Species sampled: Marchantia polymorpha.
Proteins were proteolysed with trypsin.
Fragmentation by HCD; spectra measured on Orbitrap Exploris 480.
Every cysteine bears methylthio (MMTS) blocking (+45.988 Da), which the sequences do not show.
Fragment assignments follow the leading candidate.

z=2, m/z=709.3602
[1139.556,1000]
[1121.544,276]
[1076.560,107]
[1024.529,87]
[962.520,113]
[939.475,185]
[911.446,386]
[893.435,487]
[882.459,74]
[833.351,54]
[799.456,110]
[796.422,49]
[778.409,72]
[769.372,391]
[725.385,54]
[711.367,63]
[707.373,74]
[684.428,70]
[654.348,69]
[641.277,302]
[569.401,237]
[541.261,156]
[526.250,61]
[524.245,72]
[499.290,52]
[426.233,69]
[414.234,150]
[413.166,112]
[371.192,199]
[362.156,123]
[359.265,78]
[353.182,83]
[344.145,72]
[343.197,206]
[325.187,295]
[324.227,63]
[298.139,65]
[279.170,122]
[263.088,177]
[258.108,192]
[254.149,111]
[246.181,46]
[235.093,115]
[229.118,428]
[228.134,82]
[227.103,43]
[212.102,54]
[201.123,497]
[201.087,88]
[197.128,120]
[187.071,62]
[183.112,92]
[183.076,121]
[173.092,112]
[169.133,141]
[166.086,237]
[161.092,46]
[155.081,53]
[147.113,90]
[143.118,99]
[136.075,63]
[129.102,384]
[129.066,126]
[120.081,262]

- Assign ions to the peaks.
  166.086 is y1; 279.170 is y2; 201.087 is b2; 258.108 is b3; 371.192 is b4; 499.290 is b5; 725.385 is b7; 796.422 is b8; 911.446 is b9; 1024.529 is b10; 1139.556 is b11; 183.076 is b2-H2O; 353.182 is b4-H2O; 707.373 is b7-H2O; 778.409 is b8-H2O; 893.435 is b9-H2O; 1121.544 is b11-H2O; 173.092 is a2; 343.197 is a4; 298.139 is internal-PEA; 344.145 is internal-DID; 413.166 is internal-PEAD; 426.233 is internal-KPEA; 526.250 is internal-PEADI; 641.277 is internal-PEADID; 120.081 is Imm-F

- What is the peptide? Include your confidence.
  EAGIKPEADIDIF
Chance of being right: 0.99
Could also be: none close

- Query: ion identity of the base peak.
  What appears at m/z 1139.556 is b11, namely the first 11 residues (EAGIKPEADID), charge 1+.